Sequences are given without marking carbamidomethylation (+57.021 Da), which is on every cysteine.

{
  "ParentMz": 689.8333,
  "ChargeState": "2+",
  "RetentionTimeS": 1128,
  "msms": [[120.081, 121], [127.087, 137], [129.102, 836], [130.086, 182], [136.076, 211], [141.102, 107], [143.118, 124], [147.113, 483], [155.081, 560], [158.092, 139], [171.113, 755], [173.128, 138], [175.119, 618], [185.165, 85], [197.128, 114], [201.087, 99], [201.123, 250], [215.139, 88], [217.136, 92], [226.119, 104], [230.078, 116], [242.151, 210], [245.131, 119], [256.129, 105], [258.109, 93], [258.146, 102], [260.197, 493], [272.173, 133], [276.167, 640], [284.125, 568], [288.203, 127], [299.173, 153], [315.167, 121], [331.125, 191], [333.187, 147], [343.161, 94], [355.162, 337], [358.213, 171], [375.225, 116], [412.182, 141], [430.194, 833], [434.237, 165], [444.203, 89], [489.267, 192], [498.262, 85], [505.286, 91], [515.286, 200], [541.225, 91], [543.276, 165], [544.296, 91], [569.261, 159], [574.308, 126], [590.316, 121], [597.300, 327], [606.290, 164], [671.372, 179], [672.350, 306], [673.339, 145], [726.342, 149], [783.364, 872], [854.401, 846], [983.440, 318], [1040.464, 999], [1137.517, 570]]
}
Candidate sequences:
1. LGAPGEAGEYTSAR (99%)
PTMs: none
Calculated monoisotopic mass: 1377.6525 Da
Mass error: -0.3 ppm
Bonds covered: 11 of 13
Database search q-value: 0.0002
Ions assigned: 136.076 Y immonium, 143.118 a2, 158.092 y1-17, 171.113 b2, 175.119 y1, 226.119 GAP internal, 242.151 b3, 258.109 GEA internal, 284.125 PGE internal, 333.187 y3, 355.162 APGE internal, 412.182 PGEAG internal, 434.237 y4, 541.225 PGEAGE internal, 569.261 y11(2+), 597.300 y5, 726.342 y6, 783.364 y7, 854.401 y8, 983.440 y9, 1040.464 y10, 1137.517 y11

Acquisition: The enzyme used for digestion was trypsin. MS instrument: Q Exactive HF | fragmentation: HCD.